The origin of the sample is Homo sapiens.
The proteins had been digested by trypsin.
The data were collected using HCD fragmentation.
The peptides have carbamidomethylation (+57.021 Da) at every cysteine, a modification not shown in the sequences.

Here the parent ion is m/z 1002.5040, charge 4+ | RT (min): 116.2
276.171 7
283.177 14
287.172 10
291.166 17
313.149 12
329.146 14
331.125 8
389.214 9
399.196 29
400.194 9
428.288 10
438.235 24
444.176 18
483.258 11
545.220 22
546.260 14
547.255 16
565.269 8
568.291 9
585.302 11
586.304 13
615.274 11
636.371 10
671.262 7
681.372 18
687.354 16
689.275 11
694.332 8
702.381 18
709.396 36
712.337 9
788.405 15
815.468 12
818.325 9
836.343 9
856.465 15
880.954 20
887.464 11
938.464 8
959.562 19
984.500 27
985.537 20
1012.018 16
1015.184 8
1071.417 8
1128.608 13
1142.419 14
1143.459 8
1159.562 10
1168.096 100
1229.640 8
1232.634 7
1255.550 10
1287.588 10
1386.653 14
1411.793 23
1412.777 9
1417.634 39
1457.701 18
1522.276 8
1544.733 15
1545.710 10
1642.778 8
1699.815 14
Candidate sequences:
1. DVNDTGSFKPPEVASKPSGAPIIGPKPTSQNQFSEHDK (prob. 0.90)
Monoisotopic mass: 4005.9708 Da; Error: +4.0 ppm; Explained intensity: 47%; Protein match: Tight junction protein 1 (TJP1, Q07157); Location: 1284-1321; Taxon: Homo sapiens; Residues whose order the peaks leave open: D1-N3, G6-S7, P10-E12, P17-A20, P21-I23, P27-F33, S34-E35, H36-K38
Assignments:
276.171 7 int FK
283.177 14 int GPK
287.172 10 int ASK
291.166 17 none
313.149 12 int PSGA
329.146 14 b3
331.125 8 int NDT
389.214 9 none
399.196 29 y3
400.194 9 none
428.288 10 none
438.235 24 none
444.176 18 b4
483.258 11 none
545.220 22 b5
546.260 14 none
547.255 16 none
565.269 8 none
568.291 9 none
585.302 11 none
586.304 13 none
615.274 11 y5
636.371 10 none
671.262 7 b7-H2O
681.372 18 none
687.354 16 none
689.275 11 b7
694.332 8 none
702.381 18 none
709.396 36 none
712.337 9 none
788.405 15 none
815.468 12 none
818.325 9 b8-H2O
836.343 9 b8
856.465 15 none
880.954 20 none
887.464 11 none
938.464 8 none
959.562 19 none
984.500 27 none
985.537 20 none
1012.018 16 y18++
1015.184 8 y29+++
1071.417 8 none
1128.608 13 none
1142.419 14 none
1143.459 8 none
1159.562 10 y22-NH3++
1168.096 100 y22++
1229.640 8 none
1232.634 7 none
1255.550 10 none
1287.588 10 b12
1386.653 14 b13
1411.793 23 none
1412.777 9 none
1417.634 39 y12
1457.701 18 b14
1522.276 8 y29++
1544.733 15 b15
1545.710 10 y13
1642.778 8 y14
1699.815 14 y15